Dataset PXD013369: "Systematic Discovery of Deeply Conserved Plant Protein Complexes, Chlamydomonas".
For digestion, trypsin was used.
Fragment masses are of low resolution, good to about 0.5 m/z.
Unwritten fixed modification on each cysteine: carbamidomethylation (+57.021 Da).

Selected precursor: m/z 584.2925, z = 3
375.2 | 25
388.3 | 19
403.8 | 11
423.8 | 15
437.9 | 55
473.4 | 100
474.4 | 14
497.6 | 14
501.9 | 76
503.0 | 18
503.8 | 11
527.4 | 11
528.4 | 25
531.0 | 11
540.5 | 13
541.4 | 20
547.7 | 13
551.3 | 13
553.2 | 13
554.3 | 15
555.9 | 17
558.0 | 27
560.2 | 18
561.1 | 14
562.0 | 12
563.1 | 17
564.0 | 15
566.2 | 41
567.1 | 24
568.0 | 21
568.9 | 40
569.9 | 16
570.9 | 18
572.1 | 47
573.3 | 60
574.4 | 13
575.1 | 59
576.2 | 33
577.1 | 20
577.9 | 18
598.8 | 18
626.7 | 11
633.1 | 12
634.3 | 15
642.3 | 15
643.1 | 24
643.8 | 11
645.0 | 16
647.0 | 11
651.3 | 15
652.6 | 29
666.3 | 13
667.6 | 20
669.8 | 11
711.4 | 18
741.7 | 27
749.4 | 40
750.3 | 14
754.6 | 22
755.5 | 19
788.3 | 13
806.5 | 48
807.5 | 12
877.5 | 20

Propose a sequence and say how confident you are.
MHGVHAAAVAGPTTTSSR
Conf.: almost certain

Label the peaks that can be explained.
{"551.3": "y5+", "749.4": "y7+", "806.5": "y8+", "877.5": "y9+", "437.9": "b9++", "473.4": "b10++", "501.9": "b11++", "750.3": "y7+ iso1", "807.5": "y8+ iso1"}

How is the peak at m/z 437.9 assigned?
The peak at m/z 437.9 is b9++: the first 9 residues (MHGVHAAAV), charge 2+.